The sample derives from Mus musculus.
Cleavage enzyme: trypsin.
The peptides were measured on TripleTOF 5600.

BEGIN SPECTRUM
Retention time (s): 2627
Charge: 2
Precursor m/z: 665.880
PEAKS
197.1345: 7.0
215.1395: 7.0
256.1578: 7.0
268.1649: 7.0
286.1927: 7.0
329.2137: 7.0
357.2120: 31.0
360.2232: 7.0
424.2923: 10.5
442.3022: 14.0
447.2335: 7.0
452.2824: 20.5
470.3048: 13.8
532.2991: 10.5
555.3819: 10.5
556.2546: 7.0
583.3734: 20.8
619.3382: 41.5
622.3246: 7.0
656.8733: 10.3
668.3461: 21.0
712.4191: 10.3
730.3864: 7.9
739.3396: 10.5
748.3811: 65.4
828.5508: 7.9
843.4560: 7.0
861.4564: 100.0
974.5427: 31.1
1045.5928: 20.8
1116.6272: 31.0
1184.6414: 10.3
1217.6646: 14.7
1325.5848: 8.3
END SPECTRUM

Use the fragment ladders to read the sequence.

Precursor m/z 665.880 at 2+ works out to 1329.745 Da neutral mass.

Reading from the C-terminal end, the y series starts at water plus a proton (19.018):
y? 360.2232: +341.2054 = residues left unassigned
y? 532.2991: +172.0759 = a gap that could be A + T
y? 619.3382: +87.0391 = S
y? 748.3811: +129.0429 = E
y? 861.4564: +113.0753 = L/I
y? 974.5427: +113.0863 = L/I
y? 1045.5928: +71.0501 = A
y? 1116.6272: +71.0344 = A
y? 1217.6646: +101.0374 = T
Delta (MH+ - last y): 113.09 = L/I

b ladder as read from the N-terminus, with a proton (1.007) as the base:
b2 215.1395: +214.1322 = a gap that could be L/I + T
b4 357.2120: +142.0725 = tentatively A + A
b5 470.3048: +113.0928 = L/I
b6 583.3734: +113.0686 = L/I
b7 712.4191: +129.0457 = E
b? 1184.6414: +472.2223 = residues left unassigned
From the final b ion to the full peptide (MH+, water subtracted): 128.10 = K

b 1184.6414 plus y 360.2232 differs from the neutral mass plus two protons by 213.10 = a gap that could be G + R, or N + V

From these steps alone: LTAALLES[172.0759 Da][213.10 Da]K. Mass does not tell L from I, so L stands for either.

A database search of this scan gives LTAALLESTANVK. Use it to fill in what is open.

The gap of 172.0759 is TA, calculated 172.085.
The gap of 213.10 is NV, calculated 213.111.
The peptide's calculated mass is 1329.750 Da.

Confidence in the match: near certain
Matched peaks:
- b2, 215.1395
- b3-H2O, 268.1649
- b4, 357.2120
- y3, 360.2232
- a5, 442.3022
- b5-H2O, 452.2824
- b5, 470.3048
- y5, 532.2991
- a6, 555.3819
- b6, 583.3734
- y6, 619.3382
- prec-H2O²⁺, 656.8733
- b7, 712.4191
- y7-H2O, 730.3864
- y7, 748.3811
- y8-H2O, 843.4560
- y8, 861.4564
- y9, 974.5427
- y10, 1045.5928
- y11, 1116.6272
- b12, 1184.6414
- y12, 1217.6646